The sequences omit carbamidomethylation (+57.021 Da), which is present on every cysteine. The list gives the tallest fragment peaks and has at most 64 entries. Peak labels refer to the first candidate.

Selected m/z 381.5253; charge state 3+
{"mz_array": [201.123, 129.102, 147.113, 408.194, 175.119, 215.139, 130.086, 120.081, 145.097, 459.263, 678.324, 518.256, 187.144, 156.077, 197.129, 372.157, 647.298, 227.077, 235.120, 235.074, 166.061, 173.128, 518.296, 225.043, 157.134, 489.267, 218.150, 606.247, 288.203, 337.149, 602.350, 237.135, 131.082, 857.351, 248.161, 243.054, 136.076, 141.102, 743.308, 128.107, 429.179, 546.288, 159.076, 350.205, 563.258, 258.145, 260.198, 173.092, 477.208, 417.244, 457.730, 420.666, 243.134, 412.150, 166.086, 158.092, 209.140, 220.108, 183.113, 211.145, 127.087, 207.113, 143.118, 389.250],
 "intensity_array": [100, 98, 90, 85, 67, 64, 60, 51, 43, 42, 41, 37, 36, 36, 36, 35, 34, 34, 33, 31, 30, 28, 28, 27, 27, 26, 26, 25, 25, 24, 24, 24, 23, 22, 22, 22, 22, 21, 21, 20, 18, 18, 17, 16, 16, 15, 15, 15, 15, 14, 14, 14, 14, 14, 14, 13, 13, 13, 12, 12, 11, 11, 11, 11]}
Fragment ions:
y1 +K 147.113
y2 +T 248.161
y3 +C 408.194
y6 +GNV 678.324
y8^2+ +VH 457.730
y1-H2O 129.102
y1-NH3 130.086
a2 201.123
Rank 1: DLVHGNVCTK
P(correct): 0.99
Mass error: -0.8 ppm
Explained intensity: 27%
Bonds covered: 5 of 9
Protein's organism: Homo sapiens

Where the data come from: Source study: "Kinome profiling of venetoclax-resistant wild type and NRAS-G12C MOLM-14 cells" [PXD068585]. Derived from Homo sapiens. The sample: strain: MOLM-14; material: cells; genotype: NRAS G12C; extract: multiplexed kinase inhibitor bead enrichment. Enzyme used for proteolysis: trypsin. Spectra were acquired by HCD fragmentation; the instrument was Q Exactive HF.